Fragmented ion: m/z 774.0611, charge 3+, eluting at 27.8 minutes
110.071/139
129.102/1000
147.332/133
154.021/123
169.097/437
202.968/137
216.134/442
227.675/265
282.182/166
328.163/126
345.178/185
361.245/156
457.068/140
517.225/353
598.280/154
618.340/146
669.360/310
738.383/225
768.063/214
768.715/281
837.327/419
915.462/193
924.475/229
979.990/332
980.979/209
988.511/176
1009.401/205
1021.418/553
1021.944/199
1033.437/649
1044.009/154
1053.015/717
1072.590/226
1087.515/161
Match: SKEQMELHHQNLNLQETLK (confidence 90%)
Modifications: none
Share of listed intensity explained: 52%
Bond coverage: 7 of 18
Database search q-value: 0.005
Observed mass: 2319.161 Da
Order taken from the database: S1-K2, M5-H8, H9-Q10, N11-L14, Q15-E16, T17-K19
Annotation:
110.071/139 immonium H
129.102/1000 y(1)-H2O
147.332/133 unassigned
154.021/123 unassigned
169.097/437 unassigned
202.968/137 unassigned
216.134/442 b(2)
227.675/265 unassigned
282.182/166 unassigned
328.163/126 unassigned
345.178/185 b(3)
361.245/156 y(3)
457.068/140 unassigned
517.225/353 int HHQN
598.280/154 unassigned
618.340/146 y(5)
669.360/310 y(11)^2+
738.383/225 unassigned
768.063/214 p-H2O^3+
768.715/281 unassigned
837.327/419 unassigned
915.462/193 y(15)-H2O^2+
924.475/229 y(15)^2+
979.990/332 y(16)-NH3^2+
980.979/209 unassigned
988.511/176 y(16)^2+
1009.401/205 unassigned
1021.418/553 unassigned
1021.944/199 unassigned
1033.437/649 unassigned
1044.009/154 y(17)-H2O^2+
1053.015/717 y(17)^2+
1072.590/226 y(9)
1087.515/161 unassigned

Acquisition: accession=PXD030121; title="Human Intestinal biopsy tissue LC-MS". Sample from Homo sapiens. The sample: material: colon biopsy tissue; clinical group: severe ulcerative colitis; treatment: none (no infliximab history). Protein digestion was performed with trypsin. Note that the data were acquired on Orbitrap Exploris 480 with HCD fragmentation.